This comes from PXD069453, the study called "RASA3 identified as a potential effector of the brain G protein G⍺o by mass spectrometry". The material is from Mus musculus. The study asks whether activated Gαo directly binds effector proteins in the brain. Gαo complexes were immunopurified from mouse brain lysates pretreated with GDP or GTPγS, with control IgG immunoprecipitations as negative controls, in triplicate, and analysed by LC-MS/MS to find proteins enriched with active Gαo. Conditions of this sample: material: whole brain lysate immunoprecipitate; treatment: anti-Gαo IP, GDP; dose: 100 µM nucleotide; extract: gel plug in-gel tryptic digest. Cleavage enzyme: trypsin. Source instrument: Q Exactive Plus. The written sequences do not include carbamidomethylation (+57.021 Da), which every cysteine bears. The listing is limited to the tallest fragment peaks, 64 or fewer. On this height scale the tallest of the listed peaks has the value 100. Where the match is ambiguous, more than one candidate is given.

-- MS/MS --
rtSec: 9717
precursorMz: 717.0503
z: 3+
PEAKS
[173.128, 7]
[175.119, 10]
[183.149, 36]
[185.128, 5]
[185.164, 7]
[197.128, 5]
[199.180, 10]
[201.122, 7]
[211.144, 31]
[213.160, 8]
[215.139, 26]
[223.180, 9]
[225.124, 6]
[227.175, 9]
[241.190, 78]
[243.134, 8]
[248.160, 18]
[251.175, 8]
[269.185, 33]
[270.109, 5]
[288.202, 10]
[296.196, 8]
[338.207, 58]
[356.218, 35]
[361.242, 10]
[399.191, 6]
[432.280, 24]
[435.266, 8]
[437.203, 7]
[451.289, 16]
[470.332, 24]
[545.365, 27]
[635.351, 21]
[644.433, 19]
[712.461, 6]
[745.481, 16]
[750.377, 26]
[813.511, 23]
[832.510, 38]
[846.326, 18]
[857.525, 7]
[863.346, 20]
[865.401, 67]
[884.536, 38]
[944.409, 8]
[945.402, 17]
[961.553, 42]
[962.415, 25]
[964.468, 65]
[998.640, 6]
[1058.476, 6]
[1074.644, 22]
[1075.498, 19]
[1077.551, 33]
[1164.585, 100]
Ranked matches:
- GPDTYNSQVLIESTVIALTK, probability 99%
Molecular formula: C95H157N23O33 | Calculated mass: 2148.1314 Da | Mass error: -1.1 ppm | Cleavages seen: 12 of 19 | Protein: Neurofibromin (Nf1, Q04690) | Residues: 2283-2302 | Species: Mus musculus | Precursor neutral mass: 2148.129 Da | Stretches of unproven order: G1-D3, T4-Q8, T19-K20
Annotated peaks: 248.160 (y2) | 270.109 (b3) | 338.207 (internal-LIE-H2O) | 356.218 (internal-LIE) | 361.242 (y3) | 432.280 (y4) | 545.365 (y5) | 644.433 (y6) | 745.481 (y7) | 832.510 (y8) | 846.326 (b8-NH3) | 863.346 (b8) | 944.409 (b9-H2O) | 945.402 (b9-NH3) | 961.553 (y9) | 962.415 (b9) | 1058.476 (b10-NH3) | 1074.644 (y10) | 1075.498 (b10)